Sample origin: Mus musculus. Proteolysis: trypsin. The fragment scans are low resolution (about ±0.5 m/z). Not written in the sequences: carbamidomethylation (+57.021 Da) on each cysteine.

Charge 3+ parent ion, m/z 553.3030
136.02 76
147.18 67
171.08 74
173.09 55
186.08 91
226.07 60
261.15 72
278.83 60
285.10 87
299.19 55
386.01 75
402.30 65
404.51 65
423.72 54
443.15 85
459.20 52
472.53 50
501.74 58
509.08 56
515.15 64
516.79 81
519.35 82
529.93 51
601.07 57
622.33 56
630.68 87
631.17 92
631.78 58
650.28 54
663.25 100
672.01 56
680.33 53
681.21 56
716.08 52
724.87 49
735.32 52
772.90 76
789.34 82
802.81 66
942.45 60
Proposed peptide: LGQVVEDKQCIQLK
Reliability: 0.99
Elemental formula: C71H124N20O23S
Precursor mass error: +0.2 ppm
Intensity explained: 24%
Cleavages seen: 8 of 13
What each peak is:
147.18	y1
171.08	b2
299.19	b3
459.20	y7²⁺
516.79	y8²⁺
631.17	y10²⁺
680.33	y11²⁺
772.90	y13²⁺
789.34	y6